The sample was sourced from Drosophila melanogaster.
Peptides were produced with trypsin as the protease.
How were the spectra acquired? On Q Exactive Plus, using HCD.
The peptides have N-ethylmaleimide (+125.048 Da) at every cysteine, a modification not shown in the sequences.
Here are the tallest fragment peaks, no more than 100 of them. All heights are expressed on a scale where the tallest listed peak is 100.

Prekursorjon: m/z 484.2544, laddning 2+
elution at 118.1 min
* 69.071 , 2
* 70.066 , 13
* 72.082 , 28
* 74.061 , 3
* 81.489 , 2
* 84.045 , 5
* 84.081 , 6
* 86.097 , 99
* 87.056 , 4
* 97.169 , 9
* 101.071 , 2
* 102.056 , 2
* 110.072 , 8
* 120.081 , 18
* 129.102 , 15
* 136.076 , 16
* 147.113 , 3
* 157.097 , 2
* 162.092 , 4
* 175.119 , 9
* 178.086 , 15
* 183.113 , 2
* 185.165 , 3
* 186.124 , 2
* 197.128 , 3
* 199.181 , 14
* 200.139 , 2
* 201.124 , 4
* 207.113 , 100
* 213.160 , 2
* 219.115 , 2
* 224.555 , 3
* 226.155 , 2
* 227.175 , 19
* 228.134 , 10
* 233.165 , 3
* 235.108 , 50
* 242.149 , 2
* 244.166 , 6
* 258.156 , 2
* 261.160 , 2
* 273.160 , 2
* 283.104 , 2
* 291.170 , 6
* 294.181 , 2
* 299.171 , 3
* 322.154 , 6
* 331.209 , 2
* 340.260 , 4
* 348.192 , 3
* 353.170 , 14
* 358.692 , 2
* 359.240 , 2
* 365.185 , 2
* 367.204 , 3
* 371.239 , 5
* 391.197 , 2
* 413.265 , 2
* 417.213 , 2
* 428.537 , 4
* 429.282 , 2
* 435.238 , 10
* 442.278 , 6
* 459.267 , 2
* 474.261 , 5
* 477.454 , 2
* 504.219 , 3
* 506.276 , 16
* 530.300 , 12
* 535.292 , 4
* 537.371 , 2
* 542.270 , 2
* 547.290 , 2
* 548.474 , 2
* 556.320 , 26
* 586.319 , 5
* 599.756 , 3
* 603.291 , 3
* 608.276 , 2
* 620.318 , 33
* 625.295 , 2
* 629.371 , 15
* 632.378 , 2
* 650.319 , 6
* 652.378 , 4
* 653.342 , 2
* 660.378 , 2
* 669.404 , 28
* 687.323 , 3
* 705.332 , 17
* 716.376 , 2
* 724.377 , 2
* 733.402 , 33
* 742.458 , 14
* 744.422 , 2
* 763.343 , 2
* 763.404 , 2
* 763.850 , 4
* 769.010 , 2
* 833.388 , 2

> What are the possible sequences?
{"SFLNAIM(ox)R": "99%"}

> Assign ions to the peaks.
86.10 (Imm-L/I) | 87.06 (Imm-N) | 120.08 (Imm-F) | 175.12 (y1) | 200.14 (LN-CO internal) | 207.11 (a2) | 228.13 (LN internal) | 233.17 (FL-CO internal) | 235.11 (b2) | 258.16 (y2-CH4SO) | 261.16 (FL internal) | 299.17 (LNA internal) | 322.15 (y2) | 348.19 (b3) | 358.69 (y6-NH3++) | 367.20 (y6++) | 371.24 (y3-CH4SO) | 435.24 (y3) | 442.28 (y4-CH4SO) | 506.28 (y4) | 556.32 (y5-CH4SO) | 603.29 (y5-NH3) | 620.32 (y5) | 669.40 (y6-CH4SO) | 716.38 (y6-NH3) | 733.40 (y6)
Probable second peptide in the scan: LLIVAQVGR [z=2] - 227.18 (b2) | 331.21 (y3) | 340.26 (b3) | 459.27 (y4) | 629.37 (y6) | 742.46 (y7)